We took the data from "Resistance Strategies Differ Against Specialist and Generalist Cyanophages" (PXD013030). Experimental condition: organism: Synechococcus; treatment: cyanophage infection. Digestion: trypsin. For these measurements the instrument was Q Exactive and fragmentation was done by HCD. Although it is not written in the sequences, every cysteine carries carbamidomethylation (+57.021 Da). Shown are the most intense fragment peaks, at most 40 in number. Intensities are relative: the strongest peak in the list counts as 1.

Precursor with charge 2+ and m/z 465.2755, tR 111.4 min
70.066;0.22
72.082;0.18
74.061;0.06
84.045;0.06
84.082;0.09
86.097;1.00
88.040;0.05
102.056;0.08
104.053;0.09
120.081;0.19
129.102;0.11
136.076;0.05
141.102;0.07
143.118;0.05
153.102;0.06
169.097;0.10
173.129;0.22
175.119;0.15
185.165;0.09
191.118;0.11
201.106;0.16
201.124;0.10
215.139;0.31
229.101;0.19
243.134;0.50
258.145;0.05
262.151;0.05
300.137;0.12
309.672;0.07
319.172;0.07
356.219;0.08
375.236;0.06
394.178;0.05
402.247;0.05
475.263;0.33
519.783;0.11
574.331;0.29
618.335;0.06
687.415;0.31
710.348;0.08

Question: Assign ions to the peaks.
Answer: 175.119 y1 | 262.151 y2 | 319.172 y3 | 475.263 y5 | 574.331 y6 | 687.415 y7 | 243.134 b2 | 356.219 b3 | 215.139 a2 | 72.082 Imm-V | 84.045 Imm-E-H2O | 86.097 Imm-L/I | 102.056 Imm-E

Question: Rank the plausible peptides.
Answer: LEIVGVGSR, 0.99

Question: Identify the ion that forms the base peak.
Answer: At m/z 86.097: Imm-L/I, corresponding to the immonium ion of leucine or isoleucine.

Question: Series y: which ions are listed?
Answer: y1, y2, y3, y5, y6 and y7.

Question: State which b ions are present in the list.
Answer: b2 and b3.